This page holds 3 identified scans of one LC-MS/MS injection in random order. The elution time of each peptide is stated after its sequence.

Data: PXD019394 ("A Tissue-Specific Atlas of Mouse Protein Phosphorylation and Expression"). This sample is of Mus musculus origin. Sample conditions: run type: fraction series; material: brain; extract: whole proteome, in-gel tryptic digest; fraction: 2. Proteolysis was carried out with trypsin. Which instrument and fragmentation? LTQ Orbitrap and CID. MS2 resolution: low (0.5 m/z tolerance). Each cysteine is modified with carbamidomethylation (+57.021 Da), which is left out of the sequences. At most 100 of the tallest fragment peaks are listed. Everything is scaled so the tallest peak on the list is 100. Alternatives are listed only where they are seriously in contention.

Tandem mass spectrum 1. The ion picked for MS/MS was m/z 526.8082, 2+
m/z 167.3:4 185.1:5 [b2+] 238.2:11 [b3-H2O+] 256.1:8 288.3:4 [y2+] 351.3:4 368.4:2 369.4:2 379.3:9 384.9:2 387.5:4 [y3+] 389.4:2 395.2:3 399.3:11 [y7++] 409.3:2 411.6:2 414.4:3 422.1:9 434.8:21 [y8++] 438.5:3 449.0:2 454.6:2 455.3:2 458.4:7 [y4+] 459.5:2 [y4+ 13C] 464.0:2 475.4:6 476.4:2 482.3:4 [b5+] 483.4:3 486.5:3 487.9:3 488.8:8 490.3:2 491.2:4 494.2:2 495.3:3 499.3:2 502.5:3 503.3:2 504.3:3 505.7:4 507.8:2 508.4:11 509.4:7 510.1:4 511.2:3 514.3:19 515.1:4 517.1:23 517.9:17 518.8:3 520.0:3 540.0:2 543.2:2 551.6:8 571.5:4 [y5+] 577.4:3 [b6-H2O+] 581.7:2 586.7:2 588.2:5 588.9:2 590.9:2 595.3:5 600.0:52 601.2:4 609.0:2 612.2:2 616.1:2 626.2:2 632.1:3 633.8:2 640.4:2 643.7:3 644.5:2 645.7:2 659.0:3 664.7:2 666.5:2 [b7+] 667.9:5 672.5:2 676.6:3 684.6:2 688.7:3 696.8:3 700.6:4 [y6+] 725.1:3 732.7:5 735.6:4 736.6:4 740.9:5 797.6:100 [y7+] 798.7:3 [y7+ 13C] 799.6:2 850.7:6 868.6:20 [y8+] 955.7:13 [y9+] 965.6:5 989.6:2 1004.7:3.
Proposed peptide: PSAPEIAVIR
P(correct): 99%
Retention time: 45.2 min

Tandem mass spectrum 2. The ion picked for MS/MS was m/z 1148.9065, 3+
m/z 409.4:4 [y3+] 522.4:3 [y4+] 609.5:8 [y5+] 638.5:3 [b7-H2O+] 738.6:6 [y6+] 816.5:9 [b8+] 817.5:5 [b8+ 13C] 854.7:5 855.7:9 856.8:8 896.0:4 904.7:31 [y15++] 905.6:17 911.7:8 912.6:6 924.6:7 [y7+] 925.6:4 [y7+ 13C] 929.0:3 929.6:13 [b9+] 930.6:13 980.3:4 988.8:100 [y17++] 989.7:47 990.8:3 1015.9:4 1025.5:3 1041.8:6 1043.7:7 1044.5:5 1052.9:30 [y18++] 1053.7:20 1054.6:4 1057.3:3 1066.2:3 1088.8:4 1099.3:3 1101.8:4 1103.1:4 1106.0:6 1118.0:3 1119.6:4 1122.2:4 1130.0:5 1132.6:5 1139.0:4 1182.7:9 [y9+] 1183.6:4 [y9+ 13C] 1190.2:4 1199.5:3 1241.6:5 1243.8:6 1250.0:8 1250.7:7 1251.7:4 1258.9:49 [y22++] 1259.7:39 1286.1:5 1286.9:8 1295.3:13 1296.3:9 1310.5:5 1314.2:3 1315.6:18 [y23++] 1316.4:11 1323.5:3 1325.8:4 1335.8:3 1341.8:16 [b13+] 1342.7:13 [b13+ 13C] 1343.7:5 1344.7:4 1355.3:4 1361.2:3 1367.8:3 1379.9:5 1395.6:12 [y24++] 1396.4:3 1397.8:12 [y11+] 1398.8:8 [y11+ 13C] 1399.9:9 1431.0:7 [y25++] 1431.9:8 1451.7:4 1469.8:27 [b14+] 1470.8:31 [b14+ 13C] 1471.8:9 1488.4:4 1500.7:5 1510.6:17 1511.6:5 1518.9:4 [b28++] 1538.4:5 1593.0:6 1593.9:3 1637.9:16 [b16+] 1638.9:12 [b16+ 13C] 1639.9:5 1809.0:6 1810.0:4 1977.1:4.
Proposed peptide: ALGETLACLPSEVQPAPSLLSQEEWESLFSR
P(correct): 99%
Retention time: 87.1 min

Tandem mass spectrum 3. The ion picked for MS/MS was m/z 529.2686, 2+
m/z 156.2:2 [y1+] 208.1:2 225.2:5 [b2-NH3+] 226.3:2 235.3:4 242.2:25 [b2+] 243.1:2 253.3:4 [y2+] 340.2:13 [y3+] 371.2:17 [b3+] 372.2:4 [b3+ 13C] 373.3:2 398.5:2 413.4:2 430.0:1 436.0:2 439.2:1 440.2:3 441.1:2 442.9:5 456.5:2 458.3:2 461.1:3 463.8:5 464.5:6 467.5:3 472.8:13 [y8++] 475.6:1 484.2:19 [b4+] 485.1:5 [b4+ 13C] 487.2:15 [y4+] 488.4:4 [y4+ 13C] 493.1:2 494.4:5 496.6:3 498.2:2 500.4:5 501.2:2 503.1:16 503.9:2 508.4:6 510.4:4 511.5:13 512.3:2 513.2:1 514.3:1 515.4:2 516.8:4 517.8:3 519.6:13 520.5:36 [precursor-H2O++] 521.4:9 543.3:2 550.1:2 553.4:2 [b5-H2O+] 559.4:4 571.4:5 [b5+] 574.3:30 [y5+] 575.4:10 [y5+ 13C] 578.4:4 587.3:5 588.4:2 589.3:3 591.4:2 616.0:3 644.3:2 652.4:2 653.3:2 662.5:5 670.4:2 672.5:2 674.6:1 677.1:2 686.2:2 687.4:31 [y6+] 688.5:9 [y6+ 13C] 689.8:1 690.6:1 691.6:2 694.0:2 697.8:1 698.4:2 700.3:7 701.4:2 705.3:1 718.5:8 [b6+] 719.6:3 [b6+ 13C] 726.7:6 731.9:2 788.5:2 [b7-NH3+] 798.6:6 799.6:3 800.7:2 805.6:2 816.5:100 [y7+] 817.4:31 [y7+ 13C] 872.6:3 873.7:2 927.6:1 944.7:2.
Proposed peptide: IQELSFSPH
P(correct): 99%
Retention time: 45.4 min